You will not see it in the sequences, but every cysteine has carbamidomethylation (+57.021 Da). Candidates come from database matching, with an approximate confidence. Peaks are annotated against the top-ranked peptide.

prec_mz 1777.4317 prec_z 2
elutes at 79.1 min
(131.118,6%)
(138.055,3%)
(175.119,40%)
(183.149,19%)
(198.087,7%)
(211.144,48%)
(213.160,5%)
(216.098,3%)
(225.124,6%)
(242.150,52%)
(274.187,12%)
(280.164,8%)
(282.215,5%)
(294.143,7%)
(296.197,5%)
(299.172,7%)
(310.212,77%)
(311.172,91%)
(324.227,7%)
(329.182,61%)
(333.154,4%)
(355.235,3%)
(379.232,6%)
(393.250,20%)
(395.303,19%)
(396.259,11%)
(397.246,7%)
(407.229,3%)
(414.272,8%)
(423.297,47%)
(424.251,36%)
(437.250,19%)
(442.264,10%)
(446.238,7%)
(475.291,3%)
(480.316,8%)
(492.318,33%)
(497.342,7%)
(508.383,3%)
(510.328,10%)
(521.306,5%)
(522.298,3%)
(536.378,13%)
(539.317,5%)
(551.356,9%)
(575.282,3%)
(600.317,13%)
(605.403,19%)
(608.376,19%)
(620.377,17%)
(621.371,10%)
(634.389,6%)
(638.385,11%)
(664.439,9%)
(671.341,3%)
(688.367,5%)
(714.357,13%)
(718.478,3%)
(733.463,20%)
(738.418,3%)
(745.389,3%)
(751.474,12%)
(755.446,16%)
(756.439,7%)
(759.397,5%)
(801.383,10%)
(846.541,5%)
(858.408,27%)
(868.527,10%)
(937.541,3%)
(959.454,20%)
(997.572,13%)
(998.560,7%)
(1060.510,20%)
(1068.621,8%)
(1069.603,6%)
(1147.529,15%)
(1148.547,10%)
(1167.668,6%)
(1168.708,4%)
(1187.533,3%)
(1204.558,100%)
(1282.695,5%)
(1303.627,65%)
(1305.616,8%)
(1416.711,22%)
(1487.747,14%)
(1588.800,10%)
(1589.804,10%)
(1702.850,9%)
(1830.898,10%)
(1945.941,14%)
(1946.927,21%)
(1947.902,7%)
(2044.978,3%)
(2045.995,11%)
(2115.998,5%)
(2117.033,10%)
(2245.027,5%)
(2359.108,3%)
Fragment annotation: 175.119 y1, 274.187 y2, 437.250 y3, 600.317 y4, 714.357 y5, 801.383 y6, 858.408 y7, 959.454 y8, 1060.510 y9, 1147.529 y10, 1204.558 y11, 1303.627 y12, 1416.711 y13, 1487.747 y14, 1588.800 y15, 1702.850 y16, 1830.898 y17, 1945.941 y18, 2044.978 y19, 242.150 b2, 329.182 b3, 442.264 b4, 539.317 b5, 751.474 b7, 1187.533 y11-NH3, 225.124 b2-NH3, 311.172 b3-H2O, 424.251 b4-H2O, 521.306 b5-H2O, 522.298 b5-NH3, 634.389 b6-H2O, 733.463 b7-H2O, 846.541 b8-H2O, 414.272 a4, 183.149 int(IP-CO), 198.087 int(QS-H2O), 211.144 int(IP), 213.160 int(LV), 216.098 int(QS), 299.172 int(IGQ), 310.212 int(PLV), 324.227 int(IPL), 333.154 int(GQF), 423.297 int(IPLV), 446.238 int(IGQF), 480.316 int(PLVIG), 608.376 int(PLVIGQ), 1589.804 y15 iso1
Best match: IQSIPLVIGQFLEAVDQNTAIVGSTTGSNYYVR
Assignment confidence: 98%
Molecular formula: C159H253N41O51
Backbone bonds with an ion: 24 of 32
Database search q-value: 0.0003
From protein: 26S proteasome regulatory subunit 6B (PSMC4, P43686)
Taxon: Homo sapiens
Measured neutral mass: 3552.849 Da

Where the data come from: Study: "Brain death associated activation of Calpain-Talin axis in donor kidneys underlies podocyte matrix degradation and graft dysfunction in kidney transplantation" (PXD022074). The sample is from Homo sapiens. Recorded for this sample: run type: fraction series; material: kidney cortex biopsy, pooled; fraction: gel slice 14. Cleavage enzyme: trypsin. For these measurements the instrument was Q Exactive HF.